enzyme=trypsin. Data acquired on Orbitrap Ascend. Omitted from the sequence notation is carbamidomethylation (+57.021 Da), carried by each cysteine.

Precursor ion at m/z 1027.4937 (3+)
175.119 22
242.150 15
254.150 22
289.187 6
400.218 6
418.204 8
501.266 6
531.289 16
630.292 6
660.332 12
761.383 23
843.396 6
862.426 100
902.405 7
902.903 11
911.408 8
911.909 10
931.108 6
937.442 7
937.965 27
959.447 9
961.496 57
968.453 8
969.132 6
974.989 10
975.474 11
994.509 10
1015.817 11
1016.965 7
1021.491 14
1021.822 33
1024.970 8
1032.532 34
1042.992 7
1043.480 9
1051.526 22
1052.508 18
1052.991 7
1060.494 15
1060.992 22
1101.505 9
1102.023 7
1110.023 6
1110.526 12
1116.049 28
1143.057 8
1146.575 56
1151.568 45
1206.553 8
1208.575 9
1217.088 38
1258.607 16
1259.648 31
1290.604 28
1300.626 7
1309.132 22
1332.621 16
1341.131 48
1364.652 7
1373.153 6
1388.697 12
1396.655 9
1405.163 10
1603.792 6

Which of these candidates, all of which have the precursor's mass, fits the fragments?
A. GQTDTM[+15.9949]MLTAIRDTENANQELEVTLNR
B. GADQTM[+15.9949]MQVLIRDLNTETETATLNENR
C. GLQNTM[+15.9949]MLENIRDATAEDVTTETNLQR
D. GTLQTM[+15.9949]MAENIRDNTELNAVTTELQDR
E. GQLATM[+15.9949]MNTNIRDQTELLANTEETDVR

Option D. Match counts for b and y ions: 2 for A, 3 for B, 3 for C, 28 for D and 1 for E.

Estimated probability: 0.99
Marked peaks: 175.119 y1, 418.204 y3, 531.289 y4, 660.332 y5, 761.383 y6, 862.426 y7, 961.496 y8, 1032.532 y9, 1146.575 y10, 1259.648 y11, 1388.697 y12, 1603.792 y14, 937.965 y16(2+), 994.509 y17(2+), 1051.526 y18(2+), 1116.049 y19(2+), 1151.568 y20(2+), 1217.088 y21(2+), 1290.604 y22(2+), 1341.131 y23(2+), 1405.163 y24(2+), 400.218 b4, 501.266 b5, 1206.553 b11, 911.408 b16(2+), 1024.970 b18(2+), 1060.494 b19(2+), 1110.023 b20(2+), 1143.057 y20-NH3(2+), 1208.575 y21-NH3(2+), 1258.607 y22-CH4SO(2+), 1309.132 y23-CH4SO(2+), 1332.621 y23-NH3(2+), 1373.153 y24-CH4SO(2+), 1396.655 y24-NH3(2+), 254.150 b3-H2O, 630.292 b6-H2O, 902.405 b16-H2O(2+), 902.903 b16-NH3(2+), 959.447 b17-NH3(2+), 1101.505 b20-NH3(2+), 1021.491 parent-H2O(3+), 1021.822 parent-NH3(3+), 242.150 LQ internal, 911.909 b16(2+) 13C, 1060.992 b19(2+) 13C, 1110.526 b20(2+) 13C